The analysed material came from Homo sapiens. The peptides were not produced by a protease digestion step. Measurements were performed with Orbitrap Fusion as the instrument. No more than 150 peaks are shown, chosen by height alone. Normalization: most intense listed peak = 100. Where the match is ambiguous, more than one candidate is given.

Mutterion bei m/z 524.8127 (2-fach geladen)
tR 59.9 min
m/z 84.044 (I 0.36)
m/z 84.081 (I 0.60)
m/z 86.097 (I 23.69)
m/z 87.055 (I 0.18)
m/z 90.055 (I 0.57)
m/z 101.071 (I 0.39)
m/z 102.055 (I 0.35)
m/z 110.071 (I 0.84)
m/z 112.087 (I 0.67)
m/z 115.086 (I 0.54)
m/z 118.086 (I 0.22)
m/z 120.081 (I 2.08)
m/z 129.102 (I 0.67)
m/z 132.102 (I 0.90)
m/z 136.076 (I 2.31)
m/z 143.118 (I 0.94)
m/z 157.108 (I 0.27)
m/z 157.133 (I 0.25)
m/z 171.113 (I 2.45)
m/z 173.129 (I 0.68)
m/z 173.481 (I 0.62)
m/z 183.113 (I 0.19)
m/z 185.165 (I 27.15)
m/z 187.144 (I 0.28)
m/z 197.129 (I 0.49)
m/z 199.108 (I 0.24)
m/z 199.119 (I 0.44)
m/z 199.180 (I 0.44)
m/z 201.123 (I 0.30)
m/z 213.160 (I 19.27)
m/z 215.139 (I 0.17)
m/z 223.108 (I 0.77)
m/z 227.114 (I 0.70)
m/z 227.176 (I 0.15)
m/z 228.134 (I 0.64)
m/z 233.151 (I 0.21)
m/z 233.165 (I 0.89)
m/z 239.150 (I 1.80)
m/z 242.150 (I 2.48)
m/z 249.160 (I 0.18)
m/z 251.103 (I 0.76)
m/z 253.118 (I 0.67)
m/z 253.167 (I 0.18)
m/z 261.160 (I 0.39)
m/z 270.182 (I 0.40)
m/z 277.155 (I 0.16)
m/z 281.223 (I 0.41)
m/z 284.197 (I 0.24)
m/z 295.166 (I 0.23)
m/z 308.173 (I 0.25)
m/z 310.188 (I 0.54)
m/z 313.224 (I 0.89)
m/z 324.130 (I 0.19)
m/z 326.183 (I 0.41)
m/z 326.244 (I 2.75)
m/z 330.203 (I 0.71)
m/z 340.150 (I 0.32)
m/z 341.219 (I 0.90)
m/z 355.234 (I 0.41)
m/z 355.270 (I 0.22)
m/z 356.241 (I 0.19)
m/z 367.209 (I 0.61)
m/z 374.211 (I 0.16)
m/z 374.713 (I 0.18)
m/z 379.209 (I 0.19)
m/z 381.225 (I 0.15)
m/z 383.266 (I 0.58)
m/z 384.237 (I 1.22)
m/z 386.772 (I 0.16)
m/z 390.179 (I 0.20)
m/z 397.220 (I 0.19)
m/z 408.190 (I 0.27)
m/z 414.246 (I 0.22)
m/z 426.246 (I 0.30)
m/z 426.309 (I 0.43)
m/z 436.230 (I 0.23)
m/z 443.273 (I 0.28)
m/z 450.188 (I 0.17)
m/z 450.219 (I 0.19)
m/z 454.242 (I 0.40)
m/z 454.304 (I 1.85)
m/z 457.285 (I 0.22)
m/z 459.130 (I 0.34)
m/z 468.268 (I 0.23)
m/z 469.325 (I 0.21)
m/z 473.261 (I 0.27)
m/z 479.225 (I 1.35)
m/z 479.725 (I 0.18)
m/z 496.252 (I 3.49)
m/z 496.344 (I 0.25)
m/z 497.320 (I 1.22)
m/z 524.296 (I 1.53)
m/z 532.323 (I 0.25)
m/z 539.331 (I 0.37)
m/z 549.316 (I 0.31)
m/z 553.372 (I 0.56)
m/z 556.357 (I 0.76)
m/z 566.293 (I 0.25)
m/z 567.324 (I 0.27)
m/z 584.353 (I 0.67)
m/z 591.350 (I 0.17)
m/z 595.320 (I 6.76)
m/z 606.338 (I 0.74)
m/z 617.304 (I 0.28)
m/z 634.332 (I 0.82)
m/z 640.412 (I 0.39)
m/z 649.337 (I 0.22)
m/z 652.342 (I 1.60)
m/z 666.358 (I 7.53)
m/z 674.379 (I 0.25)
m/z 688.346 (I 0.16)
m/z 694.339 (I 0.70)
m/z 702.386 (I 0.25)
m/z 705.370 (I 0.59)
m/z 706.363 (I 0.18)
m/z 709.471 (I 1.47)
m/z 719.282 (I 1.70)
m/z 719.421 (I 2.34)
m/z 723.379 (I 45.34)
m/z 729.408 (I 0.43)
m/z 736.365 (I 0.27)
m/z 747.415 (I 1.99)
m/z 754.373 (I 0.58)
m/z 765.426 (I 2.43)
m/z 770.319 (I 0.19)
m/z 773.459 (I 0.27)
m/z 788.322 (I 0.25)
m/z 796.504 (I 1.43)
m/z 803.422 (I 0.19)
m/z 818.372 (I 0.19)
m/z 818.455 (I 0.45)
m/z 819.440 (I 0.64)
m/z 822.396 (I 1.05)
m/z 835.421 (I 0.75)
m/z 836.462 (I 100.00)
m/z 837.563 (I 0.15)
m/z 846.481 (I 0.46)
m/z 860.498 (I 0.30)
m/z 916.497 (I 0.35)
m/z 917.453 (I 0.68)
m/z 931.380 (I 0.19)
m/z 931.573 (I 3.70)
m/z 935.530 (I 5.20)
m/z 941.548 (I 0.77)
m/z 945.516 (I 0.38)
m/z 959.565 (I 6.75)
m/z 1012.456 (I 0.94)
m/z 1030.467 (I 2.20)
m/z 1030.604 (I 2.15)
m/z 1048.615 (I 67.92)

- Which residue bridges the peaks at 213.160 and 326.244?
  gap=113.084; residue=leucine or isoleucine (L/I); residue mass=113.084

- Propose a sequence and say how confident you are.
  #1 LVLGAVRSYA | high

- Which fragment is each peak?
  86.10: imm(L/I) | 90.06: y1+ | 112.09: imm(R-NH3) | 136.08: imm(Y) | 143.12: internal LG-CO | 171.11: internal LG | 185.17: a2+ | 213.16: b2+ | 223.11: internal SY-CO | 228.13: internal GAV | 242.15: internal LGA | 251.10: internal SY | 253.12: y2+ | 270.18: internal VLG | 326.24: b3+ | 340.15: y3+ | 341.22: internal VLGA | 355.27: a4+ | 383.27: b4+ | 384.24: internal GAVR | 414.25: internal AVRS | 426.31: a5+ | 454.30: b5+ | 468.27: y9++ | 479.23: y4-NH3+ | 496.25: y4+ | 553.37: b6+ | 595.32: y5+ | 649.34: y6-NH3+ | 666.36: y6+ | 705.37: y7-H2O+ | 709.47: b7+ | 723.38: y7+ | 796.50: b8+ | 818.46: y8-H2O+ | 819.44: y8-NH3+ | 836.46: y8+ | 931.57: a9+ | 935.53: y9+ | 959.57: b9+ | 1048.62: precursor+

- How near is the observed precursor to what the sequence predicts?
  The calculated m/z equals 524.8111; accordingly, the error equals +3.0 ppm.